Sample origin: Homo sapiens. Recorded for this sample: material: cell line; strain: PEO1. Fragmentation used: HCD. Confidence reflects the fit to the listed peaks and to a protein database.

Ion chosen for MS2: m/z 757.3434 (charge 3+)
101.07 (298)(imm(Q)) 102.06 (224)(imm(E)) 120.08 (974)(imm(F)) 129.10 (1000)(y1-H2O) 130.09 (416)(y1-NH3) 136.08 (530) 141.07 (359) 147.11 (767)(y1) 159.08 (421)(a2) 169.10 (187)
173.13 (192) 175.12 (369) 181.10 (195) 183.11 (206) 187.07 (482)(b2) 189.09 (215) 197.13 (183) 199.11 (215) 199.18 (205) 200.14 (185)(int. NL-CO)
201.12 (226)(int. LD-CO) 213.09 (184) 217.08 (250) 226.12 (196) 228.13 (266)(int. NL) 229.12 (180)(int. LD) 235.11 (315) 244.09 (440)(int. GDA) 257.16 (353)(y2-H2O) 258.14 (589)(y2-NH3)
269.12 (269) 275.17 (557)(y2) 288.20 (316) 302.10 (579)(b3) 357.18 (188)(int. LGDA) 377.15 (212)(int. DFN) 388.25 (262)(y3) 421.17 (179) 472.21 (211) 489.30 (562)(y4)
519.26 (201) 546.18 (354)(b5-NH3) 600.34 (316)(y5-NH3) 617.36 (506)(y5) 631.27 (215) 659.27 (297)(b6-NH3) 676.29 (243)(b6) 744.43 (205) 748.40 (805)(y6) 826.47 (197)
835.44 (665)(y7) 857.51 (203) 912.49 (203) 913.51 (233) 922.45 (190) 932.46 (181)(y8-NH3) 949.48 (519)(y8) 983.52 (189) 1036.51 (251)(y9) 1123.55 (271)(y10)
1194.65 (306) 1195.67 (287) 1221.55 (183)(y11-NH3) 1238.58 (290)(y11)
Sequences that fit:
1) GEDFNLGDALDSSNSMQTIQK | 0.99
Mods: none
Theoretical neutral mass: 2269.0169 Da
Error: -3.7 ppm
Share of listed intensity explained: 66%
Bond coverage: 14 of 20
Source protein: Keratin, type I cytoskeletal 18 (KRT18, P05783)
Measured neutral mass: 2269.008 Da